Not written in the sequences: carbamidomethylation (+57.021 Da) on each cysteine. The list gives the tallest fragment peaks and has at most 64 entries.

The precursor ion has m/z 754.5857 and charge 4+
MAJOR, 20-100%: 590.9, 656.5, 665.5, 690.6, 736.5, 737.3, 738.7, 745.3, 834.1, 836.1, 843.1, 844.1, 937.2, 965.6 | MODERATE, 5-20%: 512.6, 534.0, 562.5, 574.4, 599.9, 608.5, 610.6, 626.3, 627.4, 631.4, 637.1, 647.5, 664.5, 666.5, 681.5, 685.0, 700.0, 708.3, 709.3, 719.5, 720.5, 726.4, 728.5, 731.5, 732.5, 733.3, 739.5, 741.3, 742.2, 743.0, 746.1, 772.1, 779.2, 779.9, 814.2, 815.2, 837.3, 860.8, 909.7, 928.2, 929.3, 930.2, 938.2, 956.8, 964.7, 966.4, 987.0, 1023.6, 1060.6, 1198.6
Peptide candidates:
* AFDHDEGPNTGGM[Oxidation]GAYCPVPHISDDVLK [0.90]
Mass error: -1.3 ppm
Bond coverage: 3 of 27
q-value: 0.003
Precursor neutral mass: 3014.314 Da
Marked peaks: 599.9: b_12++, 772.1: y_13++ or b_7+, 836.1: y_15++, 909.7: y_16++, 1023.6: y_9+, 1198.6: b_12+

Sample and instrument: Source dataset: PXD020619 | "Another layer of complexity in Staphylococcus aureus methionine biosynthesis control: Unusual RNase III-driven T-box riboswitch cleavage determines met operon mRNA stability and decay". The sample was prepared from Staphylococcus aureus subsp. aureus str. Newman. Recorded for this sample: strain: Newman; material: cells; medium: chemically defined medium without methionine; treatment: methionine addition after methionine deprivation; dose: 10 mM methionine; time: 60 min after methionine addition; method: Orbitrap Elite, label-free. For digestion, trypsin was used. Precursor fragmentation: CID. MS2 resolution: low (0.5 m/z tolerance).